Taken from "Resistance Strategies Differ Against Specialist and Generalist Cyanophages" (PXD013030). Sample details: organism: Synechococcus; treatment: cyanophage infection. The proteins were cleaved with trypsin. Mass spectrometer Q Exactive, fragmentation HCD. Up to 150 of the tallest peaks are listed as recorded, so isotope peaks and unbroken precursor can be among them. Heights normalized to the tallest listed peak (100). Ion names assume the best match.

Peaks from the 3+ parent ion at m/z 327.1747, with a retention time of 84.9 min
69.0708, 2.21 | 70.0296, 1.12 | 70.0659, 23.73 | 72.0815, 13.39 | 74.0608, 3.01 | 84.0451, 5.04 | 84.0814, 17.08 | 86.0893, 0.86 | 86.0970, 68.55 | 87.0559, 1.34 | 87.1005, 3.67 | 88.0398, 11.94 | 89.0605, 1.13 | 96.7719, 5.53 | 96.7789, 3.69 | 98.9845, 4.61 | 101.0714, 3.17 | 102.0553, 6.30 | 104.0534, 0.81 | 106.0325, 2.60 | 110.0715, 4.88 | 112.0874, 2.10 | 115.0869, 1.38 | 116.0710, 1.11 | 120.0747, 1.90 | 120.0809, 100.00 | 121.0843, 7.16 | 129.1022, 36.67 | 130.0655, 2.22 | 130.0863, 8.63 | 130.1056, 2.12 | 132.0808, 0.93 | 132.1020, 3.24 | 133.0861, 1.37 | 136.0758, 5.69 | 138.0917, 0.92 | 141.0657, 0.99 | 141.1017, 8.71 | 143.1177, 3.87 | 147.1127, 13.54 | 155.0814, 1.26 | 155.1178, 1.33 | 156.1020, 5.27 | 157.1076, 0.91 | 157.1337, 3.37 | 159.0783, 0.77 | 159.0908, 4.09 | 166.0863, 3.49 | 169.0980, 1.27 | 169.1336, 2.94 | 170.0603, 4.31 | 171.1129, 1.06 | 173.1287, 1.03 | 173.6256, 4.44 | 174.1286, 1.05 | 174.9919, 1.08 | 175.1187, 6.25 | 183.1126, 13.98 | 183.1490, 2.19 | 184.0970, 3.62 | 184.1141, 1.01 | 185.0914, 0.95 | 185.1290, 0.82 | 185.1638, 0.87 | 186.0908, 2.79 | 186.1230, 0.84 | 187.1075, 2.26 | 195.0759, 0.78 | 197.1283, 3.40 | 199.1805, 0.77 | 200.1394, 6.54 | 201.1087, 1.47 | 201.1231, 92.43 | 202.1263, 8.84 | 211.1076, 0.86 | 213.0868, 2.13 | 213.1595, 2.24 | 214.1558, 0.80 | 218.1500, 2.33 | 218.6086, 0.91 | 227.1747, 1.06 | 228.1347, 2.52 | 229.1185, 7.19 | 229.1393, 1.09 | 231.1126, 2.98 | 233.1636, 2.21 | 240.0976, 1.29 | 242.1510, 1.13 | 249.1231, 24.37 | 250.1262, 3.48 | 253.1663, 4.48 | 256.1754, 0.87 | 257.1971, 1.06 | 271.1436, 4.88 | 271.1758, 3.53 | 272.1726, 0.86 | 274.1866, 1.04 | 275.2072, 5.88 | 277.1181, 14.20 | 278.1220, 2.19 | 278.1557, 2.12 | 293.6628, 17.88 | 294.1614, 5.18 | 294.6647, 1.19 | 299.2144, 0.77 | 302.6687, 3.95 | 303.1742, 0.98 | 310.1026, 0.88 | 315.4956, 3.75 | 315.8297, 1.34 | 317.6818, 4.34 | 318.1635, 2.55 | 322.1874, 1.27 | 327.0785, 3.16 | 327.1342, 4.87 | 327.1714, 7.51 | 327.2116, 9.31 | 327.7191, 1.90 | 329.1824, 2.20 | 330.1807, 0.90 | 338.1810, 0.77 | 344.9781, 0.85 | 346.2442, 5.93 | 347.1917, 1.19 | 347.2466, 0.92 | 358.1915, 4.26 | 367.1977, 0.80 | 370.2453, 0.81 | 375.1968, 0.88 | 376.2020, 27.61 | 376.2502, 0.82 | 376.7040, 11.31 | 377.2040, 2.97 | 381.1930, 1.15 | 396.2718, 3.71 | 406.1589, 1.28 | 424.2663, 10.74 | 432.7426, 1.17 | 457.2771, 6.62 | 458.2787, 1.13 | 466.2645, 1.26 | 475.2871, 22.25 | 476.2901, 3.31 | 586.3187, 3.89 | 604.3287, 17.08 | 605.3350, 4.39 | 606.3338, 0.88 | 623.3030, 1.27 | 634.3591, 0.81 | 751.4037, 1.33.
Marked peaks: 147.1127 [y1]; 74.0608 [y1++]; 275.2072 [y2]; 346.2442 [y3]; 173.6256 [y3++]; 475.2871 [y4]; 604.3287 [y5]; 302.6687 [y5++]; 751.4037 [y6]; 376.2020 [y6++]; 432.7426 [y7++]; 229.1185 [b2]; 129.1022 [y1-H2O]; 130.0863 [y1-NH3]; 257.1971 [y2-H2O]; 457.2771 [y4-H2O]; 586.3187 [y5-H2O]; 293.6628 [y5-H2O++]; 367.1977 [y6-H2O++]; 211.1076 [b2-H2O]; 88.0398 [a1]; 201.1231 [a2]; 327.1714 [prec+++]; 200.1394 [AK internal]; 249.1231 [FE-CO internal]; 277.1181 [FE internal]; 329.1824 [EAK internal]; 406.1589 [FEE internal]; 84.0451 [imm(E-H2O)]; 84.0814 [imm(K-NH3)]; 86.0970 [imm(L/I)]; 102.0553 [imm(E)]; 120.0809 [imm(F)]; 87.1005 [imm(L/I) isotope]; 121.0843 [imm(F) isotope]; 130.1056 [y1-H2O isotope]; 174.1286 [y3++ isotope]; 202.1263 [a2 isotope]; 250.1262 [FE-CO internal isotope]; 278.1220 [FE internal isotope]; 294.1614 [y5-H2O++ isotope]; 294.6647 [y5-H2O++ 2nd isotope]; 347.2466 [y3 isotope]; 376.7040 [y6++ isotope]; 377.2040 [y6++ 2nd isotope]; 458.2787 [y4-H2O isotope]; 476.2901 [y4 isotope]; 605.3350 [y5 isotope]; 606.3338 [y5 2nd isotope]
Top hit: DLFEEAKK
Estimated probability: 0.99
PTMs: none; Formula: C44H70N10O15; Error: +0.1 ppm; Intensity explained: 68%; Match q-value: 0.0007